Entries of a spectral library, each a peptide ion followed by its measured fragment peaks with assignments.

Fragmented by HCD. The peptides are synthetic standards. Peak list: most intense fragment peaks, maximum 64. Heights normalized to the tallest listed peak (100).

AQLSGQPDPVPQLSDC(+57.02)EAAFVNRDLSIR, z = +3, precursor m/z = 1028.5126
1) 200.103 ... 100 b2+
2) 1144.087 ... 79 y20++
3) 1046.019 ... 59 y18++
4) 488.319 ... 53 y4+
5) 775.891 ... 44 y13++
6) 226.119 ... 33 internal QP
7) 175.119 ... 33 y1+
8) 183.077 ... 29 b2-NH3+
9) 213.087 ... 28 internal PD
10) 169.134 ... 24 internal PV-CO
11) 313.188 ... 22 b3+
12) 310.140 ... 20 internal PDP
13) 1145.559 ... 19
14) 201.124 ... 18 internal LS
15) 273.119 ... 18 internal SGQ
16) 1037.509 ... 13 y18-NH3++
17) 275.171 ... 13
18) 339.204 ... 12 internal PQL
19) 1135.575 ... 12 y20-NH3++
20) 409.209 ... 11 internal PDPV
21) 197.129 ... 11 internal PV
22) 386.204 ... 11 internal QLSG
23) 541.263 ... 11 internal PQLSD
24) 344.157 ... 10
25) 1250.123 ... 9 y22++
26) 381.213 ... 9
27) 186.087 ... 9 internal GQ
28) 312.155 ... 8 internal DPV
29) 603.347 ... 8 y5+
30) 173.128 ... 7 internal LS-CO
31) 166.050 ... 7
32) 145.061 ... 6 internal SG
33) 457.239 ... 6 b5+
34) 933.459 ... 6 y16++
35) 1135.092 ... 6
36) 400.219 ... 6 b4+
37) 375.236 ... 6 y3+
38) 856.472 ... 6 y7-NH3+
39) 631.352 ... 6 y11++
40) 568.274 ... 6 b6-NH3+
41) 162.087 ... 6
42) 876.917 ... 5 y15++
43) 474.267 ... 5
44) 198.123 ... 5 internal QP-CO
45) 115.087 ... 5
46) 382.210 ... 5 b4-H2O+
47) 326.145 ... 5
48) 242.150 ... 5 internal QL
49) 368.195 ... 5
50) 185.092 ... 5 internal PD-CO
51) 294.145 ... 5
52) 439.233 ... 5 b5-H2O+
53) 585.302 ... 4 b6+
54) 1102.609 ... 4 y9-NH3+
55) 240.135 ... 4
56) 351.166 ... 4
57) 426.236 ... 4 internal PQLS
58) 1533.739 ... 4 b15+
59) 955.541 ... 4 y8-NH3+
60) 1173.636 ... 4 y10-NH3+
61) 172.108 ... 4 a2+
62) 214.155 ... 4 internal QL-CO
63) 523.251 ... 4
64) 284.162 ... 4
Est. probability: 99%

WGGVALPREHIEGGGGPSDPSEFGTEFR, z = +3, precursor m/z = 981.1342
1) 1069.496 ... 100 y9+
2) 936.954 ... 56 b19++
3) 975.463 ... 52 parent-NH3+++
4) 1179.550 ... 43 y22++
5) 1271.597 ... 29 y24++
6) 787.398 ... 19 b16++
7) 159.092 ... 19 imm W
8) 928.441 ... 18 b19-NH3++
9) 301.129 ... 18 b3+
10) 372.204 ... 16 a4+
11) 552.290 ... 15 b10++
12) 684.807 ... 14 y12++
13) 673.356 ... 13 b12++
14) 1236.093 ... 13 y23++
15) 322.187 ... 12 y2+
16) 975.138 ... 12 parent-H2O+++
17) 609.305 ... 12 y5+
18) 1368.606 ... 12 y12+
19) 756.369 ... 12 y6+
20) 919.445 ... 11
21) 1379.152 ... 10
22) 1378.169 ... 10 y27++
23) 584.321 ... 10 b6+
24) 1103.573 ... 10 b10+
25) 1289.590 ... 9
26) 1184.522 ... 9 y10+
27) 608.835 ... 9 b11++
28) 535.252 ... 9 y9++
29) 556.324 ... 8 a6+
30) 900.437 ... 8
31) 471.237 ... 8 b5+
32) 1596.695 ... 8 y16+
33) 400.198 ... 8 b4+
34) 758.886 ... 8 b15++
35) 1181.022 ... 7
36) 1216.667 ... 7 b11+
37) 972.453 ... 7 y8+
38) 538.295 ... 7
39) 244.108 ... 6 b2+
40) 285.156 ... 6 internal GGVA
41) 713.318 ... 6 y13++
42) 730.379 ... 6 b14++
43) 443.238 ... 6 a5+
44) 1349.645 ... 6 y26++
45) 398.241 ... 6
46) 879.445 ... 6 b18++
47) 594.833 ... 6
48) 927.953 ... 5 b19-H2O++
49) 1725.729 ... 5 y17+
50) 919.119 ... 5
51) 885.418 ... 5 y7+
52) 1573.774 ... 5 b16+
53) 701.864 ... 5 b13++
54) 1171.028 ... 5 y22-NH3++
55) 966.512 ... 5 b9+
56) 1482.652 ... 5 y14+
57) 900.113 ... 5
58) 1473.722 ... 4
59) 355.174 ... 4
60) 1345.698 ... 4 b12+
61) 1425.637 ... 4 y13+
62) 175.119 ... 4 y1+
63) 1167.525 ... 4
64) 969.460 ... 4
Est. probability: 99%